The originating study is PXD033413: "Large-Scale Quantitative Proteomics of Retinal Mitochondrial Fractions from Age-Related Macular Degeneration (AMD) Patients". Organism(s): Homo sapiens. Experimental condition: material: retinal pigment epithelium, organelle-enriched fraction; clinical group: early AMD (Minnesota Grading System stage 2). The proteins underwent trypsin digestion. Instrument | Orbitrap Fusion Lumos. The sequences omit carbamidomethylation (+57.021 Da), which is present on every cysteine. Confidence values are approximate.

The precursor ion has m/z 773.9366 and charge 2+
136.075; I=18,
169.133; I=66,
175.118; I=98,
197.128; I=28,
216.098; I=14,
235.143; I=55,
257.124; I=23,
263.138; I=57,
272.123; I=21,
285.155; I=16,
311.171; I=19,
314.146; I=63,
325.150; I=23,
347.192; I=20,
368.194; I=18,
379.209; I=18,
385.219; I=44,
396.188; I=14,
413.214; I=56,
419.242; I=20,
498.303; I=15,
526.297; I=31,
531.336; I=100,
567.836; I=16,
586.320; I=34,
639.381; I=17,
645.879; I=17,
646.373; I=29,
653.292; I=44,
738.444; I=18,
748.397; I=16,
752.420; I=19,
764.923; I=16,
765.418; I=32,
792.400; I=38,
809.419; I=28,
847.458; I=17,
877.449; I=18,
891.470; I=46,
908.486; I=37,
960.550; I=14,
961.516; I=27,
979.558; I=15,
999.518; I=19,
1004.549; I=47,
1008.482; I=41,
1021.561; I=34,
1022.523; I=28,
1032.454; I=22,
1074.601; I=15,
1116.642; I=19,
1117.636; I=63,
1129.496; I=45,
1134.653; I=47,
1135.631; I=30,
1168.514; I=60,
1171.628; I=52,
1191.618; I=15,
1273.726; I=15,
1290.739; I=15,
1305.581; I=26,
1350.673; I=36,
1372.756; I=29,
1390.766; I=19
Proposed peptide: GAQGVILVYDVTRR 99%
Formula: C68H115N21O20
Monoisotopic mass: 1545.8627 Da
Precursor mass error: -2.6 ppm
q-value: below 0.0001
Measured neutral mass: 1545.859 Da
Annotated peaks: 136.075: imm Y, 175.118: y1, 235.143: int VY-CO, 257.124: b3, 263.138: int VY, 285.155: int QGV, 314.146: b4, 385.219: a5, 396.188: b5-NH3, 413.214: b5, 498.303: a6, 526.297: b6, 531.336: y4, 567.836: y9++, 639.381: b7, 645.879: y11++, 646.373: y5, 738.444: b8, 764.923: prec-H2O++, 765.418: prec-NH3++, 792.400: y6-NH3, 809.419: y6, 891.470: y7-NH3, 908.486: y7, 999.518: b10-NH3, 1004.549: y8-NH3, 1021.561: y8, 1116.642: y9-H2O, 1117.636: y9-NH3, 1134.653: y9, 1273.726: y11-NH3, 1290.739: y11, 1372.756: b13